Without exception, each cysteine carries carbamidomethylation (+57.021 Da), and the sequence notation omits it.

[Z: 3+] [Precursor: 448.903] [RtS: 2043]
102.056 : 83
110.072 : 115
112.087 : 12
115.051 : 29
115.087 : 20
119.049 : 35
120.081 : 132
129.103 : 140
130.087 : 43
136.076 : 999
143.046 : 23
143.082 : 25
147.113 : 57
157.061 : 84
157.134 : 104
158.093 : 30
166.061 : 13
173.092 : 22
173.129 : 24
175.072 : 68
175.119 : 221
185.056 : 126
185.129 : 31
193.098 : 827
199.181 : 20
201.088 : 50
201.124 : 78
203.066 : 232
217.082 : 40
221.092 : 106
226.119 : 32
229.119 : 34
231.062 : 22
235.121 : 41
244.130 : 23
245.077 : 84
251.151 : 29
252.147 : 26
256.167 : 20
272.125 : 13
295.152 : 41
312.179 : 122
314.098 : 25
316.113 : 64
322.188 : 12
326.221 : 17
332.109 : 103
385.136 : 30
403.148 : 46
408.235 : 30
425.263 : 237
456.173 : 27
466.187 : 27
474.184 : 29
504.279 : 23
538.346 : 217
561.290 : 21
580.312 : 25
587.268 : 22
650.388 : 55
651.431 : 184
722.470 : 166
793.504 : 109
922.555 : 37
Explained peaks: {"y1 +R": 175.119, "y2 +H": 312.179, "y3 +L": 425.263, "y4 +I": 538.346, "y5 +L": 651.431, "y5 2+": 326.221, "y6 +A": 722.470, "y7 +A": 793.504, "y8 +E": 922.555, "b2 +GY": 221.092, "y1-NH3": 158.093, "y2-NH3": 295.152, "y3-NH3": 408.235, "a2": 193.098, "internal AA-CO": 115.087, "internal AA": 143.082, "internal AL-CO": 157.134, "internal EA-CO": 173.092, "internal SD-CO": 175.072, "internal SD-H2O": 185.056, "internal AL": 185.129, "internal EA": 201.088, "internal SD": 203.066, "internal DE-CO": 217.082, "internal DE": 245.077, "internal LH": 251.151, "internal AAL": 256.167, "internal EAA": 272.125, "internal SDE-H2O": 314.098, "internal DEA": 316.113, "internal SDE": 332.109, "internal SDEA": 403.148, "imm E": 102.056, "imm H": 110.072, "imm R-NH3": 112.087, "imm Y": 136.076}
Top candidate: GYSDEAALILHR
Probability correct: 99%
Could also be: -
Mods: none | Calculated monoisotopic mass: 1343.6834 Da | Intensity explained: 80% | Protein's organism: Mus musculus | Observed mass: 1343.687 Da

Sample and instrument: The sample analysed here came from Mus musculus. The study asks how glucose availability shapes the cargo of extracellular vesicles released by gastric cancer cells. GAN-KP mouse gastric cancer cells were cultured in normal glucose, high glucose or long-term high glucose (a model of chronic diabetes), and EVs from the conditioned media were profiled by proteomics and transcriptomics. Sample details: strain: GAN-KP gastric cancer cells; material: extracellular vesicles from conditioned medium. The protein sample was treated with trypsin for digestion. For these measurements the instrument was Q Exactive.